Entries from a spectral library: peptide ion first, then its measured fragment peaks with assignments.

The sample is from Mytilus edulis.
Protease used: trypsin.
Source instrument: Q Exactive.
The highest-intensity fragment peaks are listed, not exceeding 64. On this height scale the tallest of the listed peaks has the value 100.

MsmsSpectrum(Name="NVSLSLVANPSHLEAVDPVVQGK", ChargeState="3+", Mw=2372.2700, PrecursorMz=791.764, mz=[186.123,627.381,214.118,283.140,332.192,431.261,315.164,849.410,1475.778,1154.629,1041.553,204.134,942.451,1055.536,1533.789,314.180,169.097,742.406,1034.485,1133.557,1081.089,831.433,201.123,843.383,173.128,912.514,270.145,880.969,738.396,1045.520,919.477,1333.674,301.150,383.229,396.222,1008.472,197.092,963.457,1109.510,1291.698,197.128,288.154,907.417,1119.604,980.524,635.314,981.039,920.461,880.482,564.278,1222.589,646.352,734.376,1080.598,1418.766,266.114,228.134,836.387,1037.574,1230.618,795.418,1419.736,841.483,312.155], ab=[100,98,49,41,39,33,28,28,24,22,22,22,21,20,20,19,19,19,18,18,18,18,17,16,16,15,15,15,14,14,14,14,14,14,12,12,12,12,11,11,10,10,10,10,10,9,9,9,9,9,9,9,9,9,9,8,8,8,8,8,8,8,8,8], label=["a2","y6","b2","b3-H2O","y3","y4","y3-NH3","","y14","y11","y10","y2","","","","y3-H2O","","y7","","","","","int. SL","","int. SL-CO","y9","int. SLS-H2O","","y14++","","","","b3","","b4-H2O","","b2-NH3","","","y12","int. PV","int. SLS","","","y19++","int. PSHLEA","","","","int. PSHLE","","y12++","","","","","int. VQ","","","","y15++","","y8","int. VDP"])
P(correct): 0.99

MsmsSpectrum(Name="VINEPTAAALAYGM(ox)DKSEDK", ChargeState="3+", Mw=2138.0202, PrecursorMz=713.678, mz=[185.164,990.510,1159.492,842.399,1024.434,1095.490,911.327,1122.553,861.367,286.083,1088.448,1272.575,606.307,925.386,1279.607,258.089,289.095,213.159,244.093,327.201,341.181,1343.612,1208.582,1121.555,860.341,304.094,252.134,147.112,1197.530,818.460,478.210,412.217,1137.493,175.118,402.179,226.081,747.425,998.452,276.100,270.144,1126.503,216.097,312.100,810.391,1089.464,228.133,1414.647,181.096,997.453,199.070,898.388,178.064,935.471,260.195,934.495,181.060,655.303,933.484,1351.670,262.139,531.348,153.065,244.129,525.296], ab=[100,72,67,64,63,60,59,55,48,47,46,42,41,41,41,40,39,39,36,36,34,34,33,33,33,32,32,31,30,30,29,28,28,28,28,28,25,25,24,23,23,23,22,22,22,21,21,21,20,20,20,20,19,18,18,17,17,17,17,17,16,16,16,14], label=["a2","","y10","y16++","","y10-CH4SO","","","","","y9","y11","y5","y8","y12-CH4SO","","","b2","","b3","int. PTAA","y12","y11-CH4SO","","","","int. PTA-H2O","y1","","","y4","int. PTAAA","","","","","","","","int. PTA","","","","y16-CH4SO++","","","y13","","","","","","","","","","","","","y2","","","y2-H2O",""])
P(correct): 0.99

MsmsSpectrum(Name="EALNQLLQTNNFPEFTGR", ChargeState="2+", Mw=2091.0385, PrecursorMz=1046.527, mz=[706.351,1424.696,1423.699,1311.607,1182.546,1310.606,538.260,1537.766,1536.783,1293.587,853.420,1081.515,356.193,1425.677,243.107,1166.511,967.460,480.256,339.166,232.140,1312.590,1407.678,652.329,1152.582,1389.664,228.134,1292.601,728.309,860.463,528.263,175.119,761.656,333.187,851.487,296.159,227.104,209.056,144.288,169.157], ab=[100,87,84,75,63,61,39,38,33,31,30,26,25,25,16,15,15,15,13,12,12,12,11,11,11,10,10,9,8,8,8,7,7,7,6,6,5,4,4], label=["y6","y12 13C","y12","y11 13C","y10","y11","b5-H2O","","y13","y11-NH3","y7","y9","int. LNQ","","int. NQ","","y8","y4","","y2","","","b6-NH3","","","int. LN","y11-H2O","","","","y1","","y3","","b3-H2O","int. PE","","",""])
P(correct): 0.99

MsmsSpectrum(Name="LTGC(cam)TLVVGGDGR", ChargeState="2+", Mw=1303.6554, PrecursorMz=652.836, mz=[110.071,824.403,1091.516,187.144,129.102,560.276,659.344,1090.527,232.140,461.208,846.433,873.479,731.405,215.139,772.437,175.118,120.080,875.444,883.367,147.112,251.149,101.071,1034.512,185.164,209.103,1020.477,223.155,136.075,643.829,937.478,156.076,1074.534,133.043,689.375,201.122,142.122,317.218,127.086,773.427,197.128,130.086,1149.553,963.487,533.293,1033.507,272.124,181.108,862.439,343.232,818.421,254.148,595.282,763.378,102.055,1053.512,216.096,1191.585,432.246,510.717,413.206,173.127,496.720,432.190,807.372], ab=[100,86,55,53,51,43,42,36,32,31,30,30,29,26,23,23,21,20,20,19,15,15,15,15,14,14,13,13,13,13,13,12,11,11,11,11,11,10,10,10,10,10,10,10,10,9,9,8,8,8,8,8,8,8,8,7,6,5,5,4,4,4,4,4], label=["","","","a2","","y6","y7","y11","y2","y5","","y9","","b2","y8","y1","","","","","","","","","","","","","parent-H2O++","","","","imm C(cam)","","","","","","","b2-H2O","","","","","y10","","","","","","b3-H2O","","","","","","y12","","","","","","b4",""])
P(correct): 0.99

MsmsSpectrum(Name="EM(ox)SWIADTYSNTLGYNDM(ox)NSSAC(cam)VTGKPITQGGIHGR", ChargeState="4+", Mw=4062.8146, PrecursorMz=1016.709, mz=[1035.568,1269.088,1237.081,1159.547,532.182,1220.688,825.430,645.262,514.172,1322.740,346.105,504.189,1326.147,1321.726,1240.585,1268.580,1323.721,596.321,1101.518,1580.811,1158.528,1044.500,913.464,518.286,1236.583,1260.079,870.452,1325.631,970.988,1127.047,364.116,1241.561,1179.517,1240.063,1652.887,970.483,369.198,486.179,869.949,724.377,1150.542,1421.776,938.515,735.292,663.272,1208.052,753.302,285.117,932.373,1420.791,734.307,848.374,895.011,550.195,1070.519,2751.337,950.384,1284.614,1344.648,661.365,522.198,1163.650,1228.068,539.299], ab=[100,38,27,20,20,19,18,16,16,16,15,15,15,15,15,14,11,11,11,11,10,10,9,9,9,9,9,9,9,8,8,8,8,8,7,5,5,5,5,5,5,5,5,4,4,4,4,4,4,4,4,4,4,4,3,3,3,3,3,3,3,3,3,3], label=["y10","y24++ 13C","","","b4-H2O","y12","y8","b5-H2O","","y13 13C","b3-H2O","","","y13","","y24++","","y6","y21++","y15","y22++","","y18++","y10++","y24-CH4SO++","y24-NH3++","y17++ 13C","","y19++ 13C","","b3","","","y23++","","y19++","y3","","y17++","y7","","","y9","","b5","","","","b8-H2O","y14","b6","","","b4","","","b8","","","y13++","a4","y11","","y5"])
P(correct): 0.99

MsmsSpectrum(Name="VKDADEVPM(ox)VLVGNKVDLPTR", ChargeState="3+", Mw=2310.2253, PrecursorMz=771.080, mz=[1114.498,999.553,486.302,1098.626,778.434,1490.860,777.937,746.435,745.931,757.373,1300.572,1211.710,700.396,653.240,428.263,601.327,344.165,431.141,159.091,373.217,1555.847,675.296,245.094,828.487,226.117,661.365,242.185,658.302,760.436,343.165,228.170,1554.851,512.231,457.242,1042.531,923.488,953.363,272.123,327.128,1010.536,839.323,175.118,302.096,825.425,942.531,788.392,1011.023,440.216,170.059,183.148,529.255,349.168,1310.774,181.096,775.322,841.502,280.164,1154.499,654.322,501.730,940.444,245.073,589.241,1001.434], ab=[100,99,99,69,57,56,48,43,40,39,38,37,33,32,31,29,29,28,28,28,27,26,26,25,24,23,21,20,20,20,19,18,17,16,16,16,16,15,15,15,15,14,13,13,13,13,9,9,9,9,9,9,9,9,9,8,8,8,8,7,7,7,7,7], label=["","y9","y4","y10","y14++ 13C","y14-CH4SO","y14++","y14-CH4SO++ 13C","y14-CH4SO++","b7","","y11","y6","","","y5","int. VPM(ox)","int. DADE","","y3","y14 13C","","int. PM(ox)","y7","","","","b6","","","b2","y14","b5-NH3","int. NKVD","y19++","","","","","y19-CH4SO++","","y1","int. DAD","","y8","","","","","","b5","","y12","","","","","","","","","","",""])
P(correct): 0.99